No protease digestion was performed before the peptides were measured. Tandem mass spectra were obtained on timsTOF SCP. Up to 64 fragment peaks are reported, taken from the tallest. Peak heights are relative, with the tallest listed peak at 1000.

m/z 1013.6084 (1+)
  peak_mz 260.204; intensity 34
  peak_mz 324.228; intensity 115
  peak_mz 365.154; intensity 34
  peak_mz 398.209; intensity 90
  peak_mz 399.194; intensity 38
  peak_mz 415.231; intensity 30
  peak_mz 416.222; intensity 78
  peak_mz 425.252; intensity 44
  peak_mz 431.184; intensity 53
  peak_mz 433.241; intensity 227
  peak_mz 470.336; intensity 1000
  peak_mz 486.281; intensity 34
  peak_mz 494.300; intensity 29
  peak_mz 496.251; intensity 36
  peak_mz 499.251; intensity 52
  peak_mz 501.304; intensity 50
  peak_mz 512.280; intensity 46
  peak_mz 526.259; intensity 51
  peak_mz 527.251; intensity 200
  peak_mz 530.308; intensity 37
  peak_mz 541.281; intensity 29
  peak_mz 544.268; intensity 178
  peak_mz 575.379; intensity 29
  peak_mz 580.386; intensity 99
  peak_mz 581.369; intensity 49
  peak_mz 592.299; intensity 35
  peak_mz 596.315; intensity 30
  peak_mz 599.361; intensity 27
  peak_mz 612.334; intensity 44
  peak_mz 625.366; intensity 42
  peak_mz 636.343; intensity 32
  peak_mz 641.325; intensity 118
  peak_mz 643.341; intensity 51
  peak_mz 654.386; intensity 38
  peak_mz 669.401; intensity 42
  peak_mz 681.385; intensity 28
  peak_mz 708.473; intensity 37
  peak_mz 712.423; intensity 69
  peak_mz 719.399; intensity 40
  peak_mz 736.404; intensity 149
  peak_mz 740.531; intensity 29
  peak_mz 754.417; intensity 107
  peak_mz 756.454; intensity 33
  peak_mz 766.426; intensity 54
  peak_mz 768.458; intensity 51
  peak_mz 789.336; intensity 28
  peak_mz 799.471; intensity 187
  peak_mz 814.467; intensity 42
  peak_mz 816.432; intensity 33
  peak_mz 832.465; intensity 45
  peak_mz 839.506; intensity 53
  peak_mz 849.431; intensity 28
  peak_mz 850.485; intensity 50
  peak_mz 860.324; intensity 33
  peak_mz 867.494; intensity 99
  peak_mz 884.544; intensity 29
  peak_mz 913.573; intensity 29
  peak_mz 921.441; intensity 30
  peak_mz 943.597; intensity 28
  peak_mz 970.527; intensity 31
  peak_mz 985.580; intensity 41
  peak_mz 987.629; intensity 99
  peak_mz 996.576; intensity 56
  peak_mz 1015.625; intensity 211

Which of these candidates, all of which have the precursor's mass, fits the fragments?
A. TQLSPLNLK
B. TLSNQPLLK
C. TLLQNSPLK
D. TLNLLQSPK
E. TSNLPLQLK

The answer is B, TLSNQPLLK. The counts of b and y ions that match are 3 for A, 9 for B, 4 for C, 2 for D and 4 for E.

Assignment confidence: almost certain, 99%
Marked peaks: 470.336 y(4); 527.251 b(5)-NH3; 799.471 y(7); 544.268 b(5); 736.404 b(7)-H2O; 641.325 b(6); 324.228 int. PLL; 754.417 b(7); 867.494 b(8); 398.209 b(4)-H2O; 416.222 b(4); 712.423 y(6); 996.576 p-NH3; 839.506 a(8); 526.259 b(5)-H2O; 850.485 b(8)-NH3; 581.369 y(5)-NH3; 399.194 b(4)-NH3; 260.204 y(2)